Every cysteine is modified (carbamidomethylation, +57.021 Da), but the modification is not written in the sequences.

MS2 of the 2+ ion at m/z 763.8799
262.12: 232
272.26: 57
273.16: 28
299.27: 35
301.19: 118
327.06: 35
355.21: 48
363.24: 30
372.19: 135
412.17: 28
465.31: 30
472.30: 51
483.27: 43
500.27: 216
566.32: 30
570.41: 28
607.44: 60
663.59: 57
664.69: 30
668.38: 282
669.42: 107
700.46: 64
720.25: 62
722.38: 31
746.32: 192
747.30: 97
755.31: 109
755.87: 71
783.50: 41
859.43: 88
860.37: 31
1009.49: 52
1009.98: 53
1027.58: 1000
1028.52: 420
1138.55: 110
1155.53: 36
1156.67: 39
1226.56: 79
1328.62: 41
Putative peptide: SNVAQPFDPTVSHK
Assignment confidence: confident, 99%
Molecular formula: C67H103N19O22; Error: -4.8 ppm; Intensity explained: 67%; Backbone bonds with an ion: 7 of 13; Protein: alpha-galactosidase (AB1Y20_004529, A0AB34IWG7); Organism: Prymnesium parvum; Observed mass: 1525.745 Da; Residues the ladder does not order: S1-N2, P6-F7, P9-V11, S12-K14
Fragment ions:
1027.58  y9
1028.52  y9 isotope
668.38  y6
500.27  b5
372.19  b4
301.19  b3
1138.55  b11-H2O or y10-NH3
669.42  y6 isotope
859.43  b8
663.59  y12++
1009.49  y9-H2O
472.30  a5
355.21  b4-NH3
483.27  b5-NH3
783.50  y7
1156.67  b11
1155.53  y10
860.37  b8 isotope

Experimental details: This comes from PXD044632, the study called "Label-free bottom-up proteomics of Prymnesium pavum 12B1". Sample organism: Prymnesium parvum. Sample conditions: strain: 12B1; material: lyophilized cell pellet; extract: tryptic peptides (urea/SDS lysate). Protease: trypsin. These are CID spectra acquired on Orbitrap Fusion. Fragment m/z values are accurate only to about 0.5.